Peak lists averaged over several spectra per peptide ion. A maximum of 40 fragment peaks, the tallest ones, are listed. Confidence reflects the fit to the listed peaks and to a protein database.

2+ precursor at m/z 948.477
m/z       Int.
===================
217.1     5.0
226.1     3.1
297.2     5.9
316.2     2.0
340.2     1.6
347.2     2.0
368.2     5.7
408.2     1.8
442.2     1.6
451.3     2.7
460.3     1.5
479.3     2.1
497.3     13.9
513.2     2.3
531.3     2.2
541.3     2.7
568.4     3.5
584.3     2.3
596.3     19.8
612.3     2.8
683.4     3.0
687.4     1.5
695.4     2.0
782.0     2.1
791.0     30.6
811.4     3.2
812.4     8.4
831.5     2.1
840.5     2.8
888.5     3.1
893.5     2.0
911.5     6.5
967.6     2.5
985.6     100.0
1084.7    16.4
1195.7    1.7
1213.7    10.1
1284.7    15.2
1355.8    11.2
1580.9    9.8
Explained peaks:
y3	347.2
y4	460.3
y5	531.3
y7	687.4
y9	831.5
y10	888.5
y11	985.6
y12	1084.7
y13	1213.7
y14	1284.7
y15	1355.8
y18	1580.9
y18 2+	791.0
y19 2+	840.5
b2	217.1
b3	316.2
b6	541.3
b7	612.3
b8	683.4
b9	812.4
b10	911.5
y11-H2O	967.6
y13-H2O	1195.7
y18-H2O 2+	782.0
b10-H2O	893.5
a7	584.3
Candidate: SEVPGAAAEVPGGSGVALGDR, probability 0.99
Elemental formula: C79H130N24O30; Monoisotopic mass: 1894.9385 Da; Share of listed intensity explained: 78%

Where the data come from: The sample is from Rattus norvegicus. Spectra were acquired by CID fragmentation. Fragment m/z values are accurate only to about 0.5.